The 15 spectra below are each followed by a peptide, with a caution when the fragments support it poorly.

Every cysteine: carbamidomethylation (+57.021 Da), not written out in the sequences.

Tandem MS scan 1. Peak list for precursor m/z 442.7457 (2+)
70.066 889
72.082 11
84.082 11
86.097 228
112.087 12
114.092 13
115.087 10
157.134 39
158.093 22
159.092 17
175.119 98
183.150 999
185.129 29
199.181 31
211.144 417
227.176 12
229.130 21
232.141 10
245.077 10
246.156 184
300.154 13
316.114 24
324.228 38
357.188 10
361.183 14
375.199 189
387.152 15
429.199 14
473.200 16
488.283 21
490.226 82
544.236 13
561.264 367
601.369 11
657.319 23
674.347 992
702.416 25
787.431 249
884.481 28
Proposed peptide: unknown

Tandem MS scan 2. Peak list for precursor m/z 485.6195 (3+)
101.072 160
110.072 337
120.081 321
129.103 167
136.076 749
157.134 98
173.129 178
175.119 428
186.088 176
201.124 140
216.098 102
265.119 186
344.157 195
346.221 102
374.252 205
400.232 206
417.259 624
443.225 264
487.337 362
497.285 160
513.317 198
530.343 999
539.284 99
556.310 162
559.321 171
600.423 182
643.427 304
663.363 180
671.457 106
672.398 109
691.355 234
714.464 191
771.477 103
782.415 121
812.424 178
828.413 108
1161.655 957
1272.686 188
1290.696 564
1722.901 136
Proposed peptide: unknown

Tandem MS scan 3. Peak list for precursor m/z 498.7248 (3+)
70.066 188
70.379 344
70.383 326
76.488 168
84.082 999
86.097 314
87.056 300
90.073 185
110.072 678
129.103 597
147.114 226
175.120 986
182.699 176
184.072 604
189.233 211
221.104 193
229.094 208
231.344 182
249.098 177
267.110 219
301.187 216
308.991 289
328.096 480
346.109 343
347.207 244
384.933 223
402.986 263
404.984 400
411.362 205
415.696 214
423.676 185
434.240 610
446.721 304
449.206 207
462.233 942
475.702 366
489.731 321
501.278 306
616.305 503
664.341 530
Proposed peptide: no peptide assigned

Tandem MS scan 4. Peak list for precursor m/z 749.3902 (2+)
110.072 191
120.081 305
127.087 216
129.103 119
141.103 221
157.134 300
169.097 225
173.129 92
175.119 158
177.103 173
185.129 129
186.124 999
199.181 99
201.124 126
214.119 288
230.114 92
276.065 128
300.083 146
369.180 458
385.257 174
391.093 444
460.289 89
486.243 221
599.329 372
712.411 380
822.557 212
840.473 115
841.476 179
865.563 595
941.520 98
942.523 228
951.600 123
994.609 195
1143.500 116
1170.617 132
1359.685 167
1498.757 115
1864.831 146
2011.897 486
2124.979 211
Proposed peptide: no reliable match

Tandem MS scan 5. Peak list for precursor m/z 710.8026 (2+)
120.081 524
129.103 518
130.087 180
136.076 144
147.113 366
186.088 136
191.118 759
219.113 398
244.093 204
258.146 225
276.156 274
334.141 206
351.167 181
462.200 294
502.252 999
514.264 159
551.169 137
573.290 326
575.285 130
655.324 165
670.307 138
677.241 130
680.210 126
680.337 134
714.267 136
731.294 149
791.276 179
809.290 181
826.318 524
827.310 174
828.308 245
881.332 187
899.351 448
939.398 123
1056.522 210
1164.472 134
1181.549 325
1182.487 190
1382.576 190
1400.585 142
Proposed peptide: unidentified

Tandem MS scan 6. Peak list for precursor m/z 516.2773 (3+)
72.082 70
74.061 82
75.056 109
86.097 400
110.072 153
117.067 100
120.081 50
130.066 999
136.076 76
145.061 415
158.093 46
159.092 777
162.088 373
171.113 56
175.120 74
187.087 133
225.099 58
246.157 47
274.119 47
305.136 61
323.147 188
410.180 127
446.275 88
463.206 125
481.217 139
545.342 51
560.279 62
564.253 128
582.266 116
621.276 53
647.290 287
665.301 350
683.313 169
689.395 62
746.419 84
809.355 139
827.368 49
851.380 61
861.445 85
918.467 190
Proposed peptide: not identified

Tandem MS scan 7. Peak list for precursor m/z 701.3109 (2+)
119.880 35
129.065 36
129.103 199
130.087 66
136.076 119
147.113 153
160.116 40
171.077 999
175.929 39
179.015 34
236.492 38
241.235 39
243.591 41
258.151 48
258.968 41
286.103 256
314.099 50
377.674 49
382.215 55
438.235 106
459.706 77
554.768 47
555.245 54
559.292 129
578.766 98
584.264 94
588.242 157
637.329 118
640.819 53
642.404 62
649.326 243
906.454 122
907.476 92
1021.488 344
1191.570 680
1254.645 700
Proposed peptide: none found

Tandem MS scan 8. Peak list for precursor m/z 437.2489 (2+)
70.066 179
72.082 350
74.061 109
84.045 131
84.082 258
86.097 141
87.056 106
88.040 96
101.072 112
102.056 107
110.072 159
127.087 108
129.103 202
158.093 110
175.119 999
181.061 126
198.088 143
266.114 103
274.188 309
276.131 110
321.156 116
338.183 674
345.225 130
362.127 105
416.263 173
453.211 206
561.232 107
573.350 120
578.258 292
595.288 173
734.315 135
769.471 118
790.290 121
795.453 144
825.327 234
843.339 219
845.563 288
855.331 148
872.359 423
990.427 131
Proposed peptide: not identified

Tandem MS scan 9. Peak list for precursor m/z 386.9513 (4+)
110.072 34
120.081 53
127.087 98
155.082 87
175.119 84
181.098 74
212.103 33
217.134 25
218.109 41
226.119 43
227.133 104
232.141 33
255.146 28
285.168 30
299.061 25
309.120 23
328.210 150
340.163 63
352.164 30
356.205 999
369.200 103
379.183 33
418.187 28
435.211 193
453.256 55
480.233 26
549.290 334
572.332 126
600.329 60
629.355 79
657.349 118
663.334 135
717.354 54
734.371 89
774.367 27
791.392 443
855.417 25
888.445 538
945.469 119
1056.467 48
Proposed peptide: no confident match

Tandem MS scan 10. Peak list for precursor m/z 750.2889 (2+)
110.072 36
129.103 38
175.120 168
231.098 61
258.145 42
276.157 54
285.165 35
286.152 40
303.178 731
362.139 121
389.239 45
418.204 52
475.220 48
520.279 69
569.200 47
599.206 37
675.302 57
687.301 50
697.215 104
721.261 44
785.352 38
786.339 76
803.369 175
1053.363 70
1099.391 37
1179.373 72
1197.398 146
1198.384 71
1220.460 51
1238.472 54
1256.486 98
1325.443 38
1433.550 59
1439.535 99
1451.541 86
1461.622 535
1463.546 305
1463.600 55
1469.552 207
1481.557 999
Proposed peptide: no peptide assigned

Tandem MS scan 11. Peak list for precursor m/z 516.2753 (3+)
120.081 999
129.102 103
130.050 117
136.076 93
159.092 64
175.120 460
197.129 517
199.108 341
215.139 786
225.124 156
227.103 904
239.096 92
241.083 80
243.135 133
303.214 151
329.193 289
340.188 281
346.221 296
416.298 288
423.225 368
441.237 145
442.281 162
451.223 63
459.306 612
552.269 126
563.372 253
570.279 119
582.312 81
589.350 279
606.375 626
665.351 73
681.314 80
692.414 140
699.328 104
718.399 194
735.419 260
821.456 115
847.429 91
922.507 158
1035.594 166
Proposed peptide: unknown

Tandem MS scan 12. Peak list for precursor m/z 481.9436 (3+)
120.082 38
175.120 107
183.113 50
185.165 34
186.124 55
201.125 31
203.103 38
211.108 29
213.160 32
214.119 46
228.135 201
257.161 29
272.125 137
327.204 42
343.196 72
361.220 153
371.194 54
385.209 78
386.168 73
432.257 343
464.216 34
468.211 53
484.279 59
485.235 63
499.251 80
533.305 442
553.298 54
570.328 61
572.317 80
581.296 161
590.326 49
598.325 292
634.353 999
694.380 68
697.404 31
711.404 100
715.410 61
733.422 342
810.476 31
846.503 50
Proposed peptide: ISSPRGVM[+15.9949]VARVR, 55% / none of these, 45%
Annotation: 175.120 -> y1 | 183.113 -> b2-H2O | 201.125 -> b2 | 257.161 -> y2-NH3 | 272.125 -> int SSP | 385.209 -> b4 | 570.328 -> y10-NH3++ | 697.404 -> b7 | 846.503 -> y7

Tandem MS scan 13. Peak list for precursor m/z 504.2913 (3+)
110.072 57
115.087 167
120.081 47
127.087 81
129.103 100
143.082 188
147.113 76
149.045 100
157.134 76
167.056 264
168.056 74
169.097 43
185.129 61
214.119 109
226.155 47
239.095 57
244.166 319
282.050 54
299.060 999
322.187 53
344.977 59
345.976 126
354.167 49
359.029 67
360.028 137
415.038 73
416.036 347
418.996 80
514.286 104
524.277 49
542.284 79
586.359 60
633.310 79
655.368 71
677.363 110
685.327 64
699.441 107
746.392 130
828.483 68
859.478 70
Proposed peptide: TASGKPIPQLTIER, 25% / ALELLKPILEDEK, 15% / none of these, 60%
More than one sequence is compatible with the scan.
Annotation (first sequence): 214.119 -> b5-H2O++ | 524.277 -> b6-H2O | 542.284 -> b6 | 655.368 -> b7

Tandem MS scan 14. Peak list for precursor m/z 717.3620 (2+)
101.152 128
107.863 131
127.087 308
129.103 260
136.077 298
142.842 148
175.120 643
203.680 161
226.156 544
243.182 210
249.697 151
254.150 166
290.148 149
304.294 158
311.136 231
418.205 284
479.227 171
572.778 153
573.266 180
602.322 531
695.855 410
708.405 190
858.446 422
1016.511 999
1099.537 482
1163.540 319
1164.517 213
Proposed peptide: unassigned

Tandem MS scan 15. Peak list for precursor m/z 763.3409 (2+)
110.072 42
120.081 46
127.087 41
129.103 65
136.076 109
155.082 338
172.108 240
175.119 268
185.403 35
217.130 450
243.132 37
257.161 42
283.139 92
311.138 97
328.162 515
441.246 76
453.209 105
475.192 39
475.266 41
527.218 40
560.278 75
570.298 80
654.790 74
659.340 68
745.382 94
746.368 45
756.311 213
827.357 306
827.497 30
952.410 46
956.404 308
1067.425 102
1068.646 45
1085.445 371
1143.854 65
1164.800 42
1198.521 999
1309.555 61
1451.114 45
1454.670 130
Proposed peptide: unassigned

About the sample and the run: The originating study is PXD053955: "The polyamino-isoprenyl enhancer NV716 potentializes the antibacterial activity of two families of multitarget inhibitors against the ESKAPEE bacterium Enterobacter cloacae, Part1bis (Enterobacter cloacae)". Taxon: Enterobacter cloacae. The enzyme used for digestion was trypsin. The experiment used Q Exactive Plus as its mass spectrometer. The software merged each recognised isotope cluster into one peak at charge 1.